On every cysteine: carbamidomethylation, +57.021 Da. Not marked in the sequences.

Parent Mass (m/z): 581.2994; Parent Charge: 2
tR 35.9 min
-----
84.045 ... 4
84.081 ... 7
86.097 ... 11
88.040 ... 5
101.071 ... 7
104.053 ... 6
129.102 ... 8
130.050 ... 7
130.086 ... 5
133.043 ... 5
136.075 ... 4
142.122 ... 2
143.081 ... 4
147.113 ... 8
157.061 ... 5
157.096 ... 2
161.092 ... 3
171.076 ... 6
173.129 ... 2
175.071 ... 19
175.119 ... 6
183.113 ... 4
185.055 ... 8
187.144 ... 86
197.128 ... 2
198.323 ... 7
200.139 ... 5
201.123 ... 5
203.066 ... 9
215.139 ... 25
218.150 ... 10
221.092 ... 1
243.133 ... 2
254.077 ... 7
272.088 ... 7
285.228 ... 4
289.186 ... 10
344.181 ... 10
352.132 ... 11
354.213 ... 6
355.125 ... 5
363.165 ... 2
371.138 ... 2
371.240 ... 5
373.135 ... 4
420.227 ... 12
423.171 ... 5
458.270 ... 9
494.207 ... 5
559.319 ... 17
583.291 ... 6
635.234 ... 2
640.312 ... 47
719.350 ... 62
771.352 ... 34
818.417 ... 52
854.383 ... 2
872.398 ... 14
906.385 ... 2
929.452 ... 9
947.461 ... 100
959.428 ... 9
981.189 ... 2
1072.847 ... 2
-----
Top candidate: TIEVCTSPVR (prob. 0.99)
Modifications: only the fixed ones
Mass error: -1.5 ppm
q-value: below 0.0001
Neutral mass: 1160.584 Da
Fragment annotation: 84.045 Imm-E-H2O, 86.097 Imm-L/I, 133.043 Imm-C(cam), 175.119 y1, 187.144 a2, 197.128 b2-H2O, 215.139 b2, 243.133 int. IE, 344.181 b3, 354.213 y3-NH3, 371.240 y3, 458.270 y4, 559.319 y5, 719.350 y6, 818.417 y7, 929.452 y8-H2O, 947.461 y8
Probable co-eluting peptide: DSSTMGYMAAK [z=2] - 147.113 y1, 203.066 b2, 218.150 y2, 289.186 y3, 420.227 y4, 583.291 y5, 640.312 y6, 771.352 y7, 872.398 y8, 959.428 y9

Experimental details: Species of origin: Schistosoma mansoni. Recorded for this sample: material: esophageal fragment of adult worm; time: adult, 45 days after mouse infection. Digestion of the proteins employed trypsin. The mass spectrometer used for acquisition was Q Exactive HF.